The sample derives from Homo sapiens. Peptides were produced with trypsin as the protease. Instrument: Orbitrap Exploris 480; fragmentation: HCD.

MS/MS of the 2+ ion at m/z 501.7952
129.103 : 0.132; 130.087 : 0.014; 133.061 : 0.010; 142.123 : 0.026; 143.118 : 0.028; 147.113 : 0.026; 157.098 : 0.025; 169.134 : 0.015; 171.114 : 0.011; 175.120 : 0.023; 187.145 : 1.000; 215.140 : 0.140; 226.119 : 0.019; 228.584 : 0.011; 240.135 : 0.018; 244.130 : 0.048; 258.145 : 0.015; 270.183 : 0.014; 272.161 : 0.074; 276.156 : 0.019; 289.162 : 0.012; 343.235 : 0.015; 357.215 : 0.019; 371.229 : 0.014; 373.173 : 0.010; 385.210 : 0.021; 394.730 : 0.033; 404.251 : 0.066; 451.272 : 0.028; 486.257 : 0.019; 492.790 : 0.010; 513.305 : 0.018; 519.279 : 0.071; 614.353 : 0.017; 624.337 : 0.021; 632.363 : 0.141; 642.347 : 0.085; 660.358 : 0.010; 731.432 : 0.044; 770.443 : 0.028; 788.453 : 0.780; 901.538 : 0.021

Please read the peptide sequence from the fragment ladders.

The precursor's neutral mass is 1001.576 Da, given m/z 501.7952 and charge 2+.

Beginning at water plus a proton (19.018), read the y ions from the C-terminus:
y1 147.113: +128.095 = K
y2 276.156: +129.043 = E
y3 404.251: +128.095 = K
y4 519.279: +115.028 = D
y5 632.363: +113.084 = L/I
y6 731.432: +99.069 = V
y7 788.453: +57.021 = G
y8 901.538: +113.085 = L/I
Remainder from the last y ion to MH+: 101.05 = T

b ions, from the N-terminus, starting at a proton (1.007):
b2 215.140: +214.133 = a gap, perhaps L/I + T
b3 272.161: +57.021 = G
b4 371.229: +99.068 = V

The match is TIGVIDKEK (calculated mass 1001.576 Da). The mass differences alone cannot distinguish L from I.

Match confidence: very high, 99%
Matched peaks: 187.145 is a2; 788.453 is y7; 632.363 is y5; 215.140 is b2; 129.103 is y1-H2O; 272.161 is b3; 519.279 is y4; 404.251 is y3; 244.130 is int DK; 731.432 is y6; 394.730 is y7^2; 770.443 is y7-H2O; 451.272 is y8^2; 143.118 is int IG-CO; 147.113 is y1; 157.098 is int GV; 385.210 is int GVID; 901.538 is y8; 486.257 is int IDKE; 276.156 is y2; 357.215 is y6-H2O^2; 614.353 is y5-H2O; 343.235 is a4; 258.145 is y2-H2O; 130.087 is y1-NH3; 270.183 is int IGV; 371.229 is b4; 171.114 is int IG; 373.173 is int DKE; 492.790 is p-H2O^2